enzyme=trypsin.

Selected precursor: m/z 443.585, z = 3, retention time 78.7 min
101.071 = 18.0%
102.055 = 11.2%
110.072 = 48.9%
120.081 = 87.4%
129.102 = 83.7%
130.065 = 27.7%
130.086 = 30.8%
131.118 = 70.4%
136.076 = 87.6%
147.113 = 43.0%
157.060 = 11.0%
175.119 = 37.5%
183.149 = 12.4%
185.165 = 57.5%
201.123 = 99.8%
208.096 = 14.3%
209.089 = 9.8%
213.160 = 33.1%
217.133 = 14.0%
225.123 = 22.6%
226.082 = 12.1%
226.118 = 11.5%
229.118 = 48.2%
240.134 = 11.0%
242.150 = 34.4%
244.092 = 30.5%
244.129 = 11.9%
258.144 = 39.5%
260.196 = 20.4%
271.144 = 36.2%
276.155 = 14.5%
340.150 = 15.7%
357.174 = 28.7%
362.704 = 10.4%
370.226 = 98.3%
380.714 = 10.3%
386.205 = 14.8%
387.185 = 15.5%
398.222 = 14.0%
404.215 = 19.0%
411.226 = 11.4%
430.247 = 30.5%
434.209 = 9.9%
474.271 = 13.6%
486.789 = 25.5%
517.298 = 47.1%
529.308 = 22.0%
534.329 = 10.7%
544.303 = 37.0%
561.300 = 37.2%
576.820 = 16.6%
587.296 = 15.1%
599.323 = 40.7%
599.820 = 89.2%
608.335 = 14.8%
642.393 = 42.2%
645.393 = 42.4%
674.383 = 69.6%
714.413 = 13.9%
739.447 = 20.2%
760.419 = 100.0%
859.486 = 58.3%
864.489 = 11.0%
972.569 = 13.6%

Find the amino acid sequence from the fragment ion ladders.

The 3+ precursor at m/z 443.585 corresponds to a neutral mass of 1327.733 Da.

y series, read from the C-terminus, beginning at water plus a proton (19.018):
y1 147.113: +128.095 = K
y2 276.155: +129.042 = maybe E
y3 404.215: +128.060 = Q
y4 517.298: +113.083 = L/I
y5 645.393: +128.095 = K
y6 760.419: +115.026 = D
y7 859.486: +99.067 = V
y8 972.569: +113.083 = L/I
Remainder from the last y ion to MH+: 356.17 = residues left unassigned

From a start of one proton (1.007), the b ions read from the N-terminal end:
b2 242.150: +241.143 = maybe L/I + Q; order not shown
b3 357.174: +115.024 = D

Putting the steps together: [241.143]DLVDKLQ[129.042]K. This is not a full sequence. Mass does not tell L from I, so L stands for either.

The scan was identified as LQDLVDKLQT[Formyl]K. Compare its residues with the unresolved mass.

The gap of 241.143 is LQ, calculated 241.143.
The gap of 129.042 is T[Formyl], calculated 129.043.
The whole peptide comes to 1327.735 Da, against 1327.733 measured.

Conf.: 90%
Peak identities:
immonium Q 101.071
y1-H2O 129.102
y1-NH3 130.086
y1 147.113
b2-NH3 225.123
b2 242.150
y2-H2O 258.144
y2 276.155
b3-NH3 340.150
b3 357.174
y6^2+ 380.714
y3-H2O 386.205
y3-NH3 387.185
y3 404.215
y7^2+ 430.247
y8^2+ 486.789
y4 517.298
y9^2+ 544.303
y10-H2O^2+ 599.323
y10-NH3^2+ 599.820
y10^2+ 608.335
y5 645.393
y6 760.419
y7 859.486
y8 972.569